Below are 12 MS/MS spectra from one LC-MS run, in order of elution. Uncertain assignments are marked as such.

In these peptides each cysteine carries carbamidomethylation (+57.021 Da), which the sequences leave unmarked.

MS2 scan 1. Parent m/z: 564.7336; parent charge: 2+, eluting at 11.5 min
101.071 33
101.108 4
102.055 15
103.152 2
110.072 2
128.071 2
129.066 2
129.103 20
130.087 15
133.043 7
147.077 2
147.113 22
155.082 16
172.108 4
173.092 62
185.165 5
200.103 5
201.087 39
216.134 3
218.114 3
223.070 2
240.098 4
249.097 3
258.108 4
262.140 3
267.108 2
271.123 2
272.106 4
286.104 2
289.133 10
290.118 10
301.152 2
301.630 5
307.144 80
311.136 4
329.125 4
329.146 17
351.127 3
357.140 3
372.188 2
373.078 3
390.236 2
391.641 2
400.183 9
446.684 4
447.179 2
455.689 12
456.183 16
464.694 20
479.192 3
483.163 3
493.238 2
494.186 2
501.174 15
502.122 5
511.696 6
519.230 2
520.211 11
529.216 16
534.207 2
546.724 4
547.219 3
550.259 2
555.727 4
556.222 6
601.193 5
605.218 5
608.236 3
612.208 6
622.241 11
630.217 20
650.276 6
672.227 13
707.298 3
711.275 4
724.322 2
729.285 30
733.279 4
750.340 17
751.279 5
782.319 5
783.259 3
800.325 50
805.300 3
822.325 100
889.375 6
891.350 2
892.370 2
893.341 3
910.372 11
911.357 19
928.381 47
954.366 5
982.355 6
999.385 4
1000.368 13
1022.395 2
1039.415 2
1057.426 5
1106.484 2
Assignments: 147.11 (y1 +K), 307.14 (y2 +C), 479.19 (y4 +GD), 630.22 (y5 +E(na)), 729.29 (y6 +V), 800.33 (y7 +A), 928.38 (y8 +Q), 464.69 (y8++), 1057.43 (y9 +E), 529.22 (y9++), 201.09 (b2 +AE), 329.15 (b3 +Q), 400.18 (b4 +A), 650.28 (b6 +VE(na)), 707.30 (b7 +G), 822.33 (b8 +D), 982.36 (b9 +C), 129.10 (y1-H2O), 130.09 (y1-NH3), 289.13 (y2-H2O), 290.12 (y2-NH3), 612.21 (y5-H2O), 711.28 (y6-H2O), 782.32 (y7-H2O), 910.37 (y8-H2O), 911.36 (y8-NH3), 455.69 (y8-H2O++), 456.18 (y8-NH3++), 1039.42 (y9-H2O), 520.21 (y9-H2O++), 311.14 (b3-H2O), 805.30 (b8-NH3), 173.09 (a2), 301.15 (a3), 372.19 (a4), 954.37 (a9), 555.73 (precursor-H2O++), 556.22 (precursor-NH3++), 172.11 (internal-QA-CO), 200.10 (internal-QA), 240.10 (internal-EQ-H2O), 258.11 (internal-EQ), 101.07 (imm(Q)), 101.11 (imm(K)), 102.06 (imm(E)), 133.04 (imm(C(cam)))
What it could be:
1. AEQAVEGDCK with a sodium ion in place of a proton (+21.982 Da); the site is not settled [90%]

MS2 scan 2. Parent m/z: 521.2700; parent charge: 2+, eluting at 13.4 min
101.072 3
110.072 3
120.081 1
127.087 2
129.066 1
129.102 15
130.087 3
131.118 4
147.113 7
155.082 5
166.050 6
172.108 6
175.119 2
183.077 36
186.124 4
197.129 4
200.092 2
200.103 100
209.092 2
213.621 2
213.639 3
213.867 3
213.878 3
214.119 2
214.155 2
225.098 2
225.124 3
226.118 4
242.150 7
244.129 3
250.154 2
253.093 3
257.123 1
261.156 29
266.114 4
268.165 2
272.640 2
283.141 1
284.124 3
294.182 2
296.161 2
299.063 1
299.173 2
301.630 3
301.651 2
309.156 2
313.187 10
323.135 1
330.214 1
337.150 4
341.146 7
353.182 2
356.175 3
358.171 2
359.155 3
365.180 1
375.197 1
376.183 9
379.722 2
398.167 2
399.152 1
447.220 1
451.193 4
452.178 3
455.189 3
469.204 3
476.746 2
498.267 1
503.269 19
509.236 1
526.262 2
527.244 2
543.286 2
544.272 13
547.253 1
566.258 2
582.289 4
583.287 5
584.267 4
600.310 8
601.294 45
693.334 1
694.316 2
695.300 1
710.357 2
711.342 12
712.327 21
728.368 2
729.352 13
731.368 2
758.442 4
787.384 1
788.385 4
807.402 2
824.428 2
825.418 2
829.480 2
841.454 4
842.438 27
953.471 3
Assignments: 147.11 (y1 +K), 261.16 (y2 +N), 376.18 (y3 +N(deam)), 447.22 (y4 +A), 544.27 (y5 +P), 272.64 (y5++), 601.29 (y6 +G), 729.35 (y7 +Q), 365.18 (y7++), 842.44 (y8 +I), 200.10 (b2 +AQ), 313.19 (b3 +I), 498.27 (b5 +QG), 129.10 (y1-H2O), 130.09 (y1-NH3), 244.13 (y2-NH3), 358.17 (y3-H2O), 359.16 (y3-NH3), 527.24 (y5-NH3), 584.27 (y6-NH3), 712.33 (y7-NH3), 825.42 (y8-NH3), 953.47 (y9-NH3), 183.08 (b2-NH3), 296.16 (b3-NH3), 172.11 (a2), 127.09 (internal-GP-CO), 155.08 (internal-GP), 214.16 (internal-QI-CO), 226.12 (internal-GPA), 242.15 (internal-QI), 283.14 (internal-QGP), 284.12 (internal-PAN(deam)), 299.17 (internal-IQG), 341.15 (internal-GPAN(deam)), 398.17 (internal-PAN(deam)N), 101.07 (imm(Q))
What it could be:
1. AQIQGPAN(deam)NK [95%]
Chemical formula: C43H72N14O16
Matched intensity: 69%
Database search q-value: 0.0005

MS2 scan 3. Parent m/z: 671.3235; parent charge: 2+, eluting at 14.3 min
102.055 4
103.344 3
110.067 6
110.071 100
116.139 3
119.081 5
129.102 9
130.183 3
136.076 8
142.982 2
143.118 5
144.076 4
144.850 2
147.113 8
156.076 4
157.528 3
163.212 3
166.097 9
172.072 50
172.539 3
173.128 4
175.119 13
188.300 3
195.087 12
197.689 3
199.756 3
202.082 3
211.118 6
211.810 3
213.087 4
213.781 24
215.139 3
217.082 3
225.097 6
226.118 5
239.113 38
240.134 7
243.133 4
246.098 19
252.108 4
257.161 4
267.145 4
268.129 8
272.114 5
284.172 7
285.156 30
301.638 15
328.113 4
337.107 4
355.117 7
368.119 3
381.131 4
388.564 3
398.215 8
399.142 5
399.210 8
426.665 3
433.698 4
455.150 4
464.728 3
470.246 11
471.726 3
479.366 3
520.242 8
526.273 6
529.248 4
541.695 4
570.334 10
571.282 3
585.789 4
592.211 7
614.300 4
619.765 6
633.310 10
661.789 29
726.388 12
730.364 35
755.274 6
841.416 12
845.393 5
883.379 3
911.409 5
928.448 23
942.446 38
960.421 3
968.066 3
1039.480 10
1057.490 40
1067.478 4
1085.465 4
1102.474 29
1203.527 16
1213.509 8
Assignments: 147.11 (y1 +K), 284.17 (y2 +H), 398.22 (y3 +N), 526.27 (y4 +Q), 726.39 (y6 +SI), 841.42 (y7 +D), 928.45 (y8 +S), 464.73 (y8++), 1057.49 (y9 +Q(deam)), 529.25 (y9++), 585.79 (y10++ +I), 614.30 (y11++ +G), 172.07 (b2 +NG), 285.16 (b3 +I), 129.10 (y1-H2O), 1039.48 (y9-H2O), 520.24 (y9-H2O++), 267.15 (b3-H2O), 268.13 (b3-NH3), 144.08 (a2), 257.16 (a3), 110.07 (imm(H))
What it could be:
1. NGIQ(deam)SDSIQNHK [99%]
Chemical formula: C54H88N18O22
Matched intensity: 40%
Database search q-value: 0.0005
Protein: LCCL domain-containing protein (XELAEV_18022646mg, A0A974D3H8)
Organism: Xenopus laevis

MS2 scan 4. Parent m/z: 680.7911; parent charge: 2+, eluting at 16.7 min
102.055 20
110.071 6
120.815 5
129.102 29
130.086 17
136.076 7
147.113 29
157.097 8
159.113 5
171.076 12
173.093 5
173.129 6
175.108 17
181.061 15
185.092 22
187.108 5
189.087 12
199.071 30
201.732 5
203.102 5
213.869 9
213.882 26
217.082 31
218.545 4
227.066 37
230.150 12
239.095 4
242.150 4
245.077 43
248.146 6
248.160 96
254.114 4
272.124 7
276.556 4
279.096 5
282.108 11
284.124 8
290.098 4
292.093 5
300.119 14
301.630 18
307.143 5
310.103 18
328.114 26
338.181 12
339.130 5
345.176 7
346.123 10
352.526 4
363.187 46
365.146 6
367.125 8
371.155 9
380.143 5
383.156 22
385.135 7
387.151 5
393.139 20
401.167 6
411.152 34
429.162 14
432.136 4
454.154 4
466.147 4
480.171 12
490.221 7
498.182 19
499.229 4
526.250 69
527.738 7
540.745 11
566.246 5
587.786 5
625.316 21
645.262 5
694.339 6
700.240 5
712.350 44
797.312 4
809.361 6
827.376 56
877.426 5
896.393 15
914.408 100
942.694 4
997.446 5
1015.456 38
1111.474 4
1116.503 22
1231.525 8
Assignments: 147.11 (y1 +K), 248.16 (y2 +T), 363.19 (y3 +D), 526.25 (y4 +Y), 625.32 (y5 +V), 712.35 (y6 +S), 827.38 (y7 +N(deam)), 914.41 (y8 +S), 1015.46 (y9 +T), 1116.50 (y10 +T), 1231.53 (y11 +D), 245.08 (b2 +ED), 346.12 (b3 +T), 129.10 (y1-H2O), 130.09 (y1-NH3), 230.15 (y2-H2O), 345.18 (y3-H2O), 694.34 (y6-H2O), 809.36 (y7-H2O), 896.39 (y8-H2O), 997.45 (y9-H2O), 499.23 (y9-H2O++), 227.07 (b2-H2O), 328.11 (b3-H2O), 429.16 (b4-H2O), 102.06 (a1), 217.08 (a2), 159.11 (internal-SV-CO), 171.08 (internal-TS-H2O), 175.11 (internal-TT-CO), 185.09 (internal-TT-H2O), 187.11 (internal-SV), 189.09 (internal-TS), 203.10 (internal-TT), 279.10 (internal-YD), 290.10 (internal-SN(deam)S), 380.14 (internal-YDT), 136.08 (imm(Y))
What it could be:
1. EDTTSN(deam)SVYDTK [99%]
Chemical formula: C55H85N13O27
Matched intensity: 66%
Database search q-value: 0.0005

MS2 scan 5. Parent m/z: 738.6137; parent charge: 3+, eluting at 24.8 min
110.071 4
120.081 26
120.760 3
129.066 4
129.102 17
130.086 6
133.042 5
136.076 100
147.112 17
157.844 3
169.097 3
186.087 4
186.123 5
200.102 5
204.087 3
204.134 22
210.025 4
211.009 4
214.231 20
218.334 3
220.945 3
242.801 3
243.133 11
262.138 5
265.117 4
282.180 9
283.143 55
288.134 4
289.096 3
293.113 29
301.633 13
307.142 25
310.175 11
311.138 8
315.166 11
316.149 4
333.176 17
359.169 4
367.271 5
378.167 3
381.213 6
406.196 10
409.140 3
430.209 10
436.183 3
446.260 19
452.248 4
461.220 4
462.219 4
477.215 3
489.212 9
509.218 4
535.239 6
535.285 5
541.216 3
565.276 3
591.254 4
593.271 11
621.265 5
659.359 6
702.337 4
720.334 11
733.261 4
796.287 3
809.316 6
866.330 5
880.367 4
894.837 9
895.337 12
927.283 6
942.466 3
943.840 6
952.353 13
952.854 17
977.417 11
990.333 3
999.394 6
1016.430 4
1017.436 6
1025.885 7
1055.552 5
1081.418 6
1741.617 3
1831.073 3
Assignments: 147.11 (y1 +K), 307.14 (y2 +C), 436.18 (y3 +E), 621.27 (y5 +NA), 720.33 (y6 +V), 880.37 (y7 +C), 977.42 (y8 +P), 489.21 (y8++), 866.33 (y14++), 894.84 (y15++ +G), 952.35 (y16++ +D), 1025.89 (y17++ +F), 311.14 (b2 +YF), 129.10 (y1-H2O), 130.09 (y1-NH3), 943.84 (y16-NH3++), 283.14 (a2), 186.09 (internal-NA), 289.10 (internal-QC), 120.08 (imm(F)), 133.04 (imm(C(cam))), 136.08 (imm(Y)), 895.34 (y15++ M+1), 952.85 (y16++ M+1)
What it could be:
1. YFDGDQCQSNPCVNAECK with a sodium ion in place of a proton (+21.982 Da); the site is not settled [90%]

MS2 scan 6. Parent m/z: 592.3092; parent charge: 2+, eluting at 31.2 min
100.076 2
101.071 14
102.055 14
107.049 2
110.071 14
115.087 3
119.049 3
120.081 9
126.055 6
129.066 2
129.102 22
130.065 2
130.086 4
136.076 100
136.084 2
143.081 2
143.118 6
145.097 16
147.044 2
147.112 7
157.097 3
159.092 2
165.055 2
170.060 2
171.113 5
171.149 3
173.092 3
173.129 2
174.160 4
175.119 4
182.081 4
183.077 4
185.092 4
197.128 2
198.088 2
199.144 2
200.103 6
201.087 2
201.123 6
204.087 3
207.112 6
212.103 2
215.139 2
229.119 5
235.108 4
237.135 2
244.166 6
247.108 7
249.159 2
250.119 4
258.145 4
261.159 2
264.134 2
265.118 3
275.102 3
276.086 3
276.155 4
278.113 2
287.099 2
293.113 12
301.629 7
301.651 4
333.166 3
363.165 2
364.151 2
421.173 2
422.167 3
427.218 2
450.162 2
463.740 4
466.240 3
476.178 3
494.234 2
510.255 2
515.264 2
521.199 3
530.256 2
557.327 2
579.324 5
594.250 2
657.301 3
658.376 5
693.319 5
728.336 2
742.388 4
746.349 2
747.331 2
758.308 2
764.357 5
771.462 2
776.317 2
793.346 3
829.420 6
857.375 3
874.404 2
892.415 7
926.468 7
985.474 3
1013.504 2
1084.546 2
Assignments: 175.12 (y1 +R), 466.24 (y3 +YQ), 579.32 (y4 +L), 742.39 (y5 +Y), 829.42 (y6 +S), 926.47 (y7 +P), 463.74 (y7++), 1013.50 (y8 +S), 171.11 (b2 +GL), 258.15 (b3 +S), 143.12 (a2), 101.07 (imm(Q)), 136.08 (imm(Y))
What it could be:
1. GLSPSYLYQR [90%]
Chemical formula: C54H82N14O16
Matched intensity: 33%
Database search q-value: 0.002

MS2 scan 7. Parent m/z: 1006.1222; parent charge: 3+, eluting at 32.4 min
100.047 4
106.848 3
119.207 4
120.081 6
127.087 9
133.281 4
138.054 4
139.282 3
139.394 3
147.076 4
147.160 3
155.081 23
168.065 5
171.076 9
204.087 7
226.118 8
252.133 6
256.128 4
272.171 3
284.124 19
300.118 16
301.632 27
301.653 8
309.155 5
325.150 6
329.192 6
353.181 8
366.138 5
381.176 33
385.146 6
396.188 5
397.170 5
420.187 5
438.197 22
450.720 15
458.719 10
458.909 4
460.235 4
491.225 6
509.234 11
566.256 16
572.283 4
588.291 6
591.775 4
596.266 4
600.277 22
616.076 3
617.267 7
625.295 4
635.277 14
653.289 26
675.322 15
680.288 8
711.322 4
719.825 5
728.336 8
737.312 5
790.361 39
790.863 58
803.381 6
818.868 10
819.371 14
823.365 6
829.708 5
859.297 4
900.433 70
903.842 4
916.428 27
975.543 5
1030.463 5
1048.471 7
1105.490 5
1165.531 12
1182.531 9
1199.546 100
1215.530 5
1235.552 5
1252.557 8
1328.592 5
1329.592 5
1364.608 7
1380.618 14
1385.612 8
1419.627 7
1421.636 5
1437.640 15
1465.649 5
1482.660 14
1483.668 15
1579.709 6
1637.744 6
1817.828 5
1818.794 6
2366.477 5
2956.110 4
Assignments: 272.17 (y2 +PR), 329.19 (y3 +G), 460.24 (y4 +M), 588.29 (y6 +GA), 675.32 (y7 +S), 803.38 (y9 +GA), 900.43 (y10 +P), 450.72 (y10++), 1199.55 (y13 +P(ox)GE), 600.28 (y13++), 1328.59 (y14 +E), 1385.61 (y15 +G), 1482.66 (y16 +P), 1579.71 (y17 +P), 790.36 (y17++), 818.87 (y18++ +G), 1182.53 (y25++), 155.08 (b2 +GP), 252.13 (b3 +P), 309.16 (b4 +G), 509.23 (b6 +P(ox)S), 566.26 (b7 +G), 653.29 (b8 +S), 823.37 (b10 +P(ox)G), 1048.47 (b12 +PQ), 1105.49 (b13 +G), 1252.56 (b14 +F), 1380.62 (b15 +Q), 1437.64 (b16 +G), 1465.65 (y16-NH3), 491.23 (b6-H2O), 635.28 (b8-H2O), 1030.46 (b12-H2O), 1419.63 (b16-H2O), 127.09 (a2), 625.30 (a8), 171.08 (internal-GP(ox)), 226.12 (internal-PQ), 284.12 (internal-PGE), 300.12 (internal-GEP(ox)), 381.18 (internal-PPGE), 396.19 (internal-P(ox)GPQ), 397.17 (internal-PGEP(ox)), 120.08 (imm(F)), 790.86 (y17++ M+1), 819.37 (y18++ M+1), 1329.59 (y14 M+1), 1483.67 (y16 M+1)
What it could be:
1. GPPGP(ox)SGSP(ox)GPQGFQGPPGEP(ox)GEPGASGAMGPR [70%]

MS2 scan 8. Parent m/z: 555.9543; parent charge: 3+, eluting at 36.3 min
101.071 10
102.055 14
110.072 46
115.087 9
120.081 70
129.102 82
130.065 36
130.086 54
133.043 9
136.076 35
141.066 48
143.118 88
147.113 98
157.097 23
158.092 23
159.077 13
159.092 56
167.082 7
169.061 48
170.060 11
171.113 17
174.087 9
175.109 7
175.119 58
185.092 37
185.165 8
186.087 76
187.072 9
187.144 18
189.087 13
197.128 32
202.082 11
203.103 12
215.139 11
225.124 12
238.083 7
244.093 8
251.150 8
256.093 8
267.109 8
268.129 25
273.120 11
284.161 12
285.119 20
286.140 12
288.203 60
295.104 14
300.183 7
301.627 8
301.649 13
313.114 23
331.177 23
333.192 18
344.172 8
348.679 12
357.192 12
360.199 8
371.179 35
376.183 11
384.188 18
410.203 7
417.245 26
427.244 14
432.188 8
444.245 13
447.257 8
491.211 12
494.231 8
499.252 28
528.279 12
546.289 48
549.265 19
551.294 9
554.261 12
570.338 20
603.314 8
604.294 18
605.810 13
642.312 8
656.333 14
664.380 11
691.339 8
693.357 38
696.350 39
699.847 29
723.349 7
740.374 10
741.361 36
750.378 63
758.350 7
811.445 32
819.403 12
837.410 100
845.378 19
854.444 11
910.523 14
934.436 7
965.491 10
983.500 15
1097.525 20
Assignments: 147.11 (y1 +K), 376.18 (y3 +NN(deam)), 491.21 (y4 +D), 604.29 (y5 +L), 741.36 (y6 +H), 371.18 (y6++), 854.44 (y7 +L), 1097.53 (y9 +NE), 549.27 (y9++), 605.81 (y10++ +L), 656.33 (y11++ +T), 699.85 (y12++ +S), 499.25 (y13+++ +P), 171.11 (b2 +GL), 129.10 (y1-H2O), 130.09 (y1-NH3), 723.35 (y6-H2O), 837.41 (y7-NH3), 691.34 (y12-NH3++), 143.12 (a2), 268.13 (internal-PST-H2O), 286.14 (internal-PST), 642.31 (internal-PSTLNE), 102.06 (imm(E)), 110.07 (imm(H))
What it could be:
1. GLPSTLNELHLDNN(deam)K [80%]
2. GLPSTLNELHLDN(deam)NK [20%]
Protein: Biglycan (bgn, Q9IB75)
Organism: Xenopus laevis

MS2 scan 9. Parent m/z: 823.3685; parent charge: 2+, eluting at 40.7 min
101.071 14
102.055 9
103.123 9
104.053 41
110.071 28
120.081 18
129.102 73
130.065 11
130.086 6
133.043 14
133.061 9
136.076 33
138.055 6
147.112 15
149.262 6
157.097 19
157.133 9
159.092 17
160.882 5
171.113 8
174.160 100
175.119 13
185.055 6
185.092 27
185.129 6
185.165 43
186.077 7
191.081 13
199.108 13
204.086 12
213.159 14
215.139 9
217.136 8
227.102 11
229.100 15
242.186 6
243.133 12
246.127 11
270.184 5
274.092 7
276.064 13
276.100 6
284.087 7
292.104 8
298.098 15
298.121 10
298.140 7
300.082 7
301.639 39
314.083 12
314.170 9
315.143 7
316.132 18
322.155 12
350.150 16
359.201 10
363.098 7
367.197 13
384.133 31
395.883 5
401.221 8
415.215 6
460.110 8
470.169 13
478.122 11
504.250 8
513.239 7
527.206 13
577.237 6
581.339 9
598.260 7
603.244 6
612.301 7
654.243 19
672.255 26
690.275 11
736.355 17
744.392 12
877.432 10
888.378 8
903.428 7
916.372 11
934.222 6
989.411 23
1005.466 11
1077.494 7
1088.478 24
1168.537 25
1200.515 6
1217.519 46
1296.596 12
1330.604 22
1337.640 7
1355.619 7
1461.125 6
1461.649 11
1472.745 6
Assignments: 175.12 (y1 +R), 598.26 (y4 +YYN(-nh3)), 989.41 (y7 +NNY), 1088.48 (y8 +V), 1217.52 (y9 +E), 1330.60 (y10 +I), 1461.65 (y11 +M), 185.09 (b2 +SP), 316.13 (b3 +M), 298.12 (b3-H2O), 157.10 (a2), 102.06 (imm(E)), 104.05 (imm(M)), 136.08 (imm(Y))
What it could be:
1. SPMIEVNNYYYN(-nh3)R [55%]
2. SPMIEVN(-nh3)NYYYNR [10%]
3. SPMIEVNN(-nh3)YYYNR [10%]

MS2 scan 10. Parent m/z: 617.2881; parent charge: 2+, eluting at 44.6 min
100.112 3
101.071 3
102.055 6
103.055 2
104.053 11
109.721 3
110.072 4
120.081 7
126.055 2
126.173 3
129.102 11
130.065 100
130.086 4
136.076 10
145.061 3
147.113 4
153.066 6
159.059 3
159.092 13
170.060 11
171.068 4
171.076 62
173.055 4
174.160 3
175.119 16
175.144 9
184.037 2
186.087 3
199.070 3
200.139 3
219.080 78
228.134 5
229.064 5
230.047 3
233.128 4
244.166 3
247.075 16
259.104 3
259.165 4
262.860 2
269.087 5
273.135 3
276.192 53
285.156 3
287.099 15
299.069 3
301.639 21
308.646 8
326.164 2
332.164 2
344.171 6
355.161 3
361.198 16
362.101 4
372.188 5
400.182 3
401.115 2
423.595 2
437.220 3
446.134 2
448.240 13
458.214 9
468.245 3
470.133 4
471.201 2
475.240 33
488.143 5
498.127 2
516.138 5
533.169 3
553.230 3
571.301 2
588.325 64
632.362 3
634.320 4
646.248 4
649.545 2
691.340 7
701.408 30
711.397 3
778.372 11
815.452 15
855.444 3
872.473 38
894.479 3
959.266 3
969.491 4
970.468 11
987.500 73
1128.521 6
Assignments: 175.12 (y1 +R), 361.20 (y2 +W), 475.24 (y3 +N), 588.33 (y4 +I), 701.41 (y5 +I), 815.45 (y6 +N), 872.47 (y7 +G), 987.50 (y8 +N(deam)), 247.08 (b2 +DM), 362.10 (b3 +N(deam)), 533.17 (b5 +GN), 646.25 (b6 +I), 344.17 (y2-NH3), 458.21 (y3-NH3), 571.30 (y4-NH3), 855.44 (y7-NH3), 970.47 (y8-NH3), 229.06 (b2-H2O), 401.12 (b4-H2O), 516.14 (b5-NH3), 219.08 (a2), 145.06 (internal-N(deam)G-CO), 173.06 (internal-N(deam)G), 200.14 (internal-NI-CO), 228.13 (internal-NI), 285.16 (internal-GNI), 287.10 (internal-N(deam)GN), 400.18 (internal-N(deam)GNI), 104.05 (imm(M)), 159.09 (imm(W))
What it could be:
1. DMN(deam)GNIINWR [99%]
Chemical formula: C52H80N16O17S
Matched intensity: 51%
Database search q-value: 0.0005

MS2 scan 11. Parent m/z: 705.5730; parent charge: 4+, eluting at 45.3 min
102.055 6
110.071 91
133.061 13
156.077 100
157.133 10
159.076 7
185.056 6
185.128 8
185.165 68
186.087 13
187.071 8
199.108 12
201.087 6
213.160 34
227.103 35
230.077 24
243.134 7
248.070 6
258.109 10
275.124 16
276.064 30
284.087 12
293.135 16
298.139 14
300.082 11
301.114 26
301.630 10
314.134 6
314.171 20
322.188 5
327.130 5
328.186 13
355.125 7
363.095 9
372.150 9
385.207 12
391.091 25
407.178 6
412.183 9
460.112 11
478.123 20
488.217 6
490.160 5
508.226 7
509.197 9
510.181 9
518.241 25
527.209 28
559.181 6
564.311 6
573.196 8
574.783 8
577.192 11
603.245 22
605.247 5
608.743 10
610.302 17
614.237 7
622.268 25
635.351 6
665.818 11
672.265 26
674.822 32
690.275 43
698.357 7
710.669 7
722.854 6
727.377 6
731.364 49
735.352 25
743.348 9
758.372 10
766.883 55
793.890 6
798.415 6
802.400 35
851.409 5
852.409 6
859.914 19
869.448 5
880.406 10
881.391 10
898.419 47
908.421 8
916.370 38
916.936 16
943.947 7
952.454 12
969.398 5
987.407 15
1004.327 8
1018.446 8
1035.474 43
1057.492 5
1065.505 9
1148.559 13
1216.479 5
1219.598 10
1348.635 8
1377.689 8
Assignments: 156.08 (y1 +H), 293.14 (y2 +H), 407.18 (y3 +N), 508.23 (y4 +T), 622.27 (y5 +N), 735.35 (y6 +I), 898.42 (y7 +Y), 1035.47 (y8 +H), 518.24 (y8++), 1148.56 (y9 +L), 574.78 (y9++), 1219.60 (y10 +A), 610.30 (y10++), 1348.64 (y11 +E), 674.82 (y11++), 731.36 (y12++ +L), 766.88 (y13++ +A), 802.40 (y14++ +A), 859.91 (y15++ +D), 916.94 (y16++ +N), 952.45 (y17++ +A), 1065.51 (y19++ +PE), 710.67 (y19+++), 213.16 (b2 +IV), 328.19 (b3 +D), 488.22 (b4 +C), 603.25 (b5 +D), 690.28 (b6 +S), 916.37 (b8 +PE), 987.41 (b9 +A), 1216.48 (b11 +ND), 275.12 (y2-H2O), 605.25 (y5-NH3), 880.41 (y7-H2O), 881.39 (y7-NH3), 1018.45 (y8-NH3), 665.82 (y11-H2O++), 722.85 (y12-NH3++), 758.37 (y13-NH3++), 793.89 (y14-NH3++), 851.41 (y15-NH3++), 908.42 (y16-NH3++), 943.95 (y17-NH3++), 672.27 (b6-H2O), 969.40 (b9-H2O), 185.17 (a2), 157.13 (internal-AL-CO), 159.08 (internal-DA-CO), 185.13 (internal-AL), 186.09 (internal-AN), 187.07 (internal-DA), 199.11 (internal-PE-CO), 201.09 (internal-EA), 227.10 (internal-PE), 230.08 (internal-ND), 243.13 (internal-LE), 248.07 (internal-DC-CO), 258.11 (internal-DAA), 276.06 (internal-DC), 298.14 (internal-PEA), 301.11 (internal-AND), 314.13 (internal-SPE), 314.17 (internal-ALE), 322.19 (internal-ALH), 363.10 (internal-CDS), 372.15 (internal-ANDA), 385.21 (internal-AALE), 391.09 (internal-DCD), 412.18 (internal-PEAN), 478.12 (internal-DCDS), 490.16 (internal-VDCD), 527.21 (internal-PEAND), 102.06 (imm(E)), 110.07 (imm(H))
What it could be:
1. IVDCDSPEANDAALEALHYINTNHH [99%]
Chemical formula: C119H179N35O43S
Matched intensity: 87%
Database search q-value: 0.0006

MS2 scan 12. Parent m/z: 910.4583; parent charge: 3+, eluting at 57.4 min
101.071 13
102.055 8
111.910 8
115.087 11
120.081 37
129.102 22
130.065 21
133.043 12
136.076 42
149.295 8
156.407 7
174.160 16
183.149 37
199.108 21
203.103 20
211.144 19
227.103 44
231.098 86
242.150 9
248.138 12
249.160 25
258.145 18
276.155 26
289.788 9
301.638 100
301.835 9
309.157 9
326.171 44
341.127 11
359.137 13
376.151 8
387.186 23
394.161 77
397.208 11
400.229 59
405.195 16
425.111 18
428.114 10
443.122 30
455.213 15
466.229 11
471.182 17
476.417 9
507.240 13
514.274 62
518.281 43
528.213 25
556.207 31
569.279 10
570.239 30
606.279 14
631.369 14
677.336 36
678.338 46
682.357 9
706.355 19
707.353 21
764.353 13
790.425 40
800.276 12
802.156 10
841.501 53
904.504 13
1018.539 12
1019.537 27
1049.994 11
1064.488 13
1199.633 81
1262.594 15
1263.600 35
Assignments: 276.16 (y2 +EK), 405.20 (y3 +E), 203.10 (y3++), 518.28 (y4 +I), 211.14 (b2 +LP), 397.21 (b4 +GE), 129.10 (y1-H2O), 258.15 (y2-H2O), 387.19 (y3-H2O), 707.35 (b7-H2O), 1263.60 (b12-H2O), 183.15 (a2), 101.07 (imm(Q)), 102.06 (imm(E)), 136.08 (imm(Y))
What it could be:
1. LPGEAWAELQEGHKMLYTVGIEEK at M+1 [55%]

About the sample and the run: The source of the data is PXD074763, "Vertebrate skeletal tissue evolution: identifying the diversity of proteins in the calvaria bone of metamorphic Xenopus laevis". The sample was taken from Xenopus laevis. The study characterises the protein composition of calvaria (frontoparietal) bone from metamorphic Xenopus laevis tadpoles, to compare variation between sister proteins produced by gene duplication. Bone matrix proteins were extracted sequentially with guanidine (E1) and then EDTA (E2) and analysed by shotgun proteomics. Experimental condition: material: calvaria bone (frontoparietal); time: stage NF60 (metamorphic tadpole). The digesting enzyme was trypsin. MS instrument: Q Exactive HF-X | fragmentation: HCD.